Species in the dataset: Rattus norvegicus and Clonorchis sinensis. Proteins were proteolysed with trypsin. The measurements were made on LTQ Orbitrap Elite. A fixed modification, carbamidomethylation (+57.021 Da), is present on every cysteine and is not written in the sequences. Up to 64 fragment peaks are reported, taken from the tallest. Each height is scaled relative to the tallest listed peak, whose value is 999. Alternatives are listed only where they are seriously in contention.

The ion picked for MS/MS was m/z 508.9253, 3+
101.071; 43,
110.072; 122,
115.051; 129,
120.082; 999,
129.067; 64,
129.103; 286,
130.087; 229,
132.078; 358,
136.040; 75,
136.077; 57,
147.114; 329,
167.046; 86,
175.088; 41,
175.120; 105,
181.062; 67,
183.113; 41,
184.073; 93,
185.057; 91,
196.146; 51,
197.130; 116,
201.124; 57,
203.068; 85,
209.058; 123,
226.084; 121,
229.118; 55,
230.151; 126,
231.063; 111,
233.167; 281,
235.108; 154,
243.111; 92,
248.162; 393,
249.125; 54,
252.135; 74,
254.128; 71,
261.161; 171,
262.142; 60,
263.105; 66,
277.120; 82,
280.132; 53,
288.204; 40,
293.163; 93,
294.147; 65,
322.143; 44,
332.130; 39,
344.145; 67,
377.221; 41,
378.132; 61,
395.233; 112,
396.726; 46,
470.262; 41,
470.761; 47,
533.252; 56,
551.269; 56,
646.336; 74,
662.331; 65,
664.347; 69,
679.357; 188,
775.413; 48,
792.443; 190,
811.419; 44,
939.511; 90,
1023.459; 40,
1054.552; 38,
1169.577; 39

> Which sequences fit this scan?
NQIDDFLNRFDK
Certainty: firm

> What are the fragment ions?
y1 = 147.114 | y2 = 262.142 | y5 = 679.357 | y6 = 792.443 | y6^2 = 396.726 | y7 = 939.511 | y7^2 = 470.262 | y9 = 1169.577 | b2 = 243.111 | y1-H2O = 129.103 | y1-NH3 = 130.087 | y5-NH3 = 662.331 | y6-NH3 = 775.413 | b2-NH3 = 226.084 | internal-DDF = 378.132 | internal-NRFD = 533.252 | imm Q = 101.071 | imm F = 120.082 | y7^2 M+1 = 470.761

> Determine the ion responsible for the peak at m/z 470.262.
m/z 470.262 = y7^2; the last 7 residues (FLNRFDK), charge 2+.

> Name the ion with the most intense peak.
m/z 120.082 represents imm F, namely the immonium ion of phenylalanine.